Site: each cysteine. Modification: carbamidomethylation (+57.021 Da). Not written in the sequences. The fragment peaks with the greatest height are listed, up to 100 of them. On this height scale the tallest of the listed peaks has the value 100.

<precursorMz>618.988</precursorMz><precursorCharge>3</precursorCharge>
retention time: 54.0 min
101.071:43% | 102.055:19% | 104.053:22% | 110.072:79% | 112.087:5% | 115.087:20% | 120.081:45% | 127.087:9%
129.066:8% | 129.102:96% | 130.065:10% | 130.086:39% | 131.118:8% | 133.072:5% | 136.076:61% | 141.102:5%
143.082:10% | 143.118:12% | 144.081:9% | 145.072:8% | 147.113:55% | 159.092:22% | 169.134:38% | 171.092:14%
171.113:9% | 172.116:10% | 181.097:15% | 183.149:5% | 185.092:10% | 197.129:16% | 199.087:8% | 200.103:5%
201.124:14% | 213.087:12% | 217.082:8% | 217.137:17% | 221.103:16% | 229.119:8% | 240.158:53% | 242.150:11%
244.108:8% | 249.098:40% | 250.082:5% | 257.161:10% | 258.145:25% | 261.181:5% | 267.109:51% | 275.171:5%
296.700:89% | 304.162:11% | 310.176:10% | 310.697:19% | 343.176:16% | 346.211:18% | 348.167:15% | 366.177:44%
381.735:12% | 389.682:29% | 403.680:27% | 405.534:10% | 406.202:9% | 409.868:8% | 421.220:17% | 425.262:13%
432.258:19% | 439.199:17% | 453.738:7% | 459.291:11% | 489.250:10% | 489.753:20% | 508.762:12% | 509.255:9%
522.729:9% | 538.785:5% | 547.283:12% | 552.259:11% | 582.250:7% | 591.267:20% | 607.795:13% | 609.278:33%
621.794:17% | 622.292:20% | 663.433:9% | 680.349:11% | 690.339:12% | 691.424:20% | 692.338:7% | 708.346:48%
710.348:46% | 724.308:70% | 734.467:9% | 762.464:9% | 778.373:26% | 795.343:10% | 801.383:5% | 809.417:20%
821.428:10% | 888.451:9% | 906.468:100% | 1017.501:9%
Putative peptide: EHVWGVLQPVYDREK
Estimated confidence: 99%
Monoisotopic mass: 1853.9424 Da
Bond coverage: 12 of 14
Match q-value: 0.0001
Organism: Mus musculus
Peak assignments:
101.071	imm. Q
102.055	a_1
110.072	imm. H
112.087	imm. R-NH3
129.102	y_1-H2O
130.086	y_1-NH3
136.076	imm. Y
147.113	y_1
159.092	imm. W
169.134	internal-PV-CO
197.129	internal-PV
242.150	internal-LQ
244.108	internal-WG
249.098	b_2-H2O
258.145	y_2-H2O
267.109	b_2
343.176	internal-VWG
348.167	b_3-H2O
366.177	b_3
432.258	y_3
453.738	y_7^2
508.762	y_8-H2O^2
509.255	y_8-NH3^2
547.283	y_4
552.259	b_4
591.267	b_5-H2O
609.278	b_5
680.349	a_6
690.339	b_6-H2O
692.338	y_5-H2O
708.346	b_6
710.348	y_5
809.417	y_6
821.428	b_7
888.451	y_7-H2O
906.468	y_7
1017.501	y_8-NH3

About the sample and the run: Source species: Mus musculus. The protein sample was treated with trypsin for digestion. Precursor fragmentation: HCD.